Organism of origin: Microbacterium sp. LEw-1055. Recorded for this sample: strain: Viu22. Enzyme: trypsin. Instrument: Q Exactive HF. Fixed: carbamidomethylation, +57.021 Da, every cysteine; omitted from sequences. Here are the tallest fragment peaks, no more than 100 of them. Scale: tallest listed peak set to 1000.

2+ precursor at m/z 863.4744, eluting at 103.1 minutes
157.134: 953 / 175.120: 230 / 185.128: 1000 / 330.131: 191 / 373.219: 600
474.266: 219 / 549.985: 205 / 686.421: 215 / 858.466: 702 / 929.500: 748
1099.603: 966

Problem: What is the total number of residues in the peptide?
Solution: 17 amino acid residues.

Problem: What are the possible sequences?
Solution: {"ALVDDLGLAGDIVTPTR": "99%"}

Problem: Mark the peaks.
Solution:
ion	m/z
a2+	157.134
y1+	175.120
b2+	185.128
internal VDD	330.131
y3+	373.219
y4+	474.266
y6+	686.421
y8+	858.466
y9+	929.500
y11+	1099.603

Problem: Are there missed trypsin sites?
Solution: None were missed.

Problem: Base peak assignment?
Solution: At m/z 185.128: b2+, corresponding to the first 2 residues (AL), charge 1+.